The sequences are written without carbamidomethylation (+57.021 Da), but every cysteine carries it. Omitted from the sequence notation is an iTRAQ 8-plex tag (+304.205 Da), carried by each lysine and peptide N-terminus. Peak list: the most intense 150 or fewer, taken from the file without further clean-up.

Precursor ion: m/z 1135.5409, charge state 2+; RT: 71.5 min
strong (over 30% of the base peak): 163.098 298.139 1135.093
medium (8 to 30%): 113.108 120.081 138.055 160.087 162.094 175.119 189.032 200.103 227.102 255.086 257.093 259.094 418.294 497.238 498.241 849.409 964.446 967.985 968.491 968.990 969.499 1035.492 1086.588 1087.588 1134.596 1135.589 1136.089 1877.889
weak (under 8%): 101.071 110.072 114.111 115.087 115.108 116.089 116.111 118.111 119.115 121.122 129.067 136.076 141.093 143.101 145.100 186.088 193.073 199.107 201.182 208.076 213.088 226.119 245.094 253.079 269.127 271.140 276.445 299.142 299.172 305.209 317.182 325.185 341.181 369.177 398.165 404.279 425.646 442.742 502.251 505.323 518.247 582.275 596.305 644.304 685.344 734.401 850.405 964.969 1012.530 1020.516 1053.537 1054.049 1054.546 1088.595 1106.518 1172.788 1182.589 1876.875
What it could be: {"LSGGDDDAAGQFFPEAAQVA": "fairly high"}
Calculated mass: 2269.0806 Da
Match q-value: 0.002
From protein: Annexin A6 (ANXA6, P08133)
Protein positions: 320-339
Species: Homo sapiens
Observed mass: 2269.067 Da
Stretches of unproven order: G3-D5, G10-F13, P14-A17, Q18-A20
Peaks accounted for: y(3) = 317.182; y(7) = 685.344; b(1) = 418.294; b(2) = 505.323; b(5) = 734.401; b(6) = 849.409; b(7) = 964.446; b(8) = 1035.492; b(9) = 1106.518; imm. Q = 101.071; tag ion = 305.209; reporter ion = 113.108; reporter ion = 114.111; reporter ion = 115.108; reporter ion = 116.111; reporter ion = 118.111; reporter ion = 119.115; reporter ion = 121.122; b(6) isotope = 850.405

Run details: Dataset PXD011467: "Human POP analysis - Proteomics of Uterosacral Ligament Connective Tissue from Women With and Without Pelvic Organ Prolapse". The biological material was derived from Homo sapiens. Recorded for this sample: material: uterosacral ligament connective tissue. The digestion used trypsin. Instrument of acquisition: Q Exactive.